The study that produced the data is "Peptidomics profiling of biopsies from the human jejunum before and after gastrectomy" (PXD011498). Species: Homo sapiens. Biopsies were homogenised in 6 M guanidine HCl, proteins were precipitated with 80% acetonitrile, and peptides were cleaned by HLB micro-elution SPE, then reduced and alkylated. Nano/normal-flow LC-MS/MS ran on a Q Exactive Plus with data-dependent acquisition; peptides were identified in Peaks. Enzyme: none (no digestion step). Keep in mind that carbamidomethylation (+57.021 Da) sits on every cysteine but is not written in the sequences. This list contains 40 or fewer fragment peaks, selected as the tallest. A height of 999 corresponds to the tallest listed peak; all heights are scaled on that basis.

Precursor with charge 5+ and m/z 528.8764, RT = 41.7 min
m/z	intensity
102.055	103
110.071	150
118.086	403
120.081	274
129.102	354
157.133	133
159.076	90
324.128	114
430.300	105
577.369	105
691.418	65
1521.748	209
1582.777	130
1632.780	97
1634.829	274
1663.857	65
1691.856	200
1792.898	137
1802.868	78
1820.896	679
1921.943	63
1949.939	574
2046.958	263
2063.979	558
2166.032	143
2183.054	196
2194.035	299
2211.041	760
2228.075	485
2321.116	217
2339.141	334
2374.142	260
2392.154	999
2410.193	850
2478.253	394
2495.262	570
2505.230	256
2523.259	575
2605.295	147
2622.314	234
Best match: DAHKSEVAHRFKDLGEENFKALV (99%)
Chemical formula: C117H182N34O36
Calculated monoisotopic mass: 2639.3456 Da
Explained intensity: 80%
Backbone bonds with an ion: 11 of 22
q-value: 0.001
Observed mass: 2639.346 Da
Stretches of unproven order: D1-H3, K4-D13
Fragment matches: [(2392.154, "b21-H2O"), (2410.193, "b21"), (2211.041, "b19"), (1820.896, "b16"), (2523.259, "b22"), (1949.939, "b17"), (2495.262, "a22"), (2063.979, "b18"), (118.086, "y1"), (2339.141, "b20"), (2194.035, "b19-NH3"), (120.081, "immonium F"), (1634.829, "b14"), (2046.958, "b18-NH3"), (2505.230, "b22-H2O"), (2321.116, "b20-H2O"), (1521.748, "b13"), (1691.856, "b15"), (2183.054, "a19"), (110.071, "immonium H"), (1792.898, "a16"), (324.128, "b3"), (577.369, "y5"), (430.300, "y4"), (102.055, "immonium E"), (159.076, "a2"), (1802.868, "b16-H2O"), (1663.857, "a15"), (1921.943, "a17")]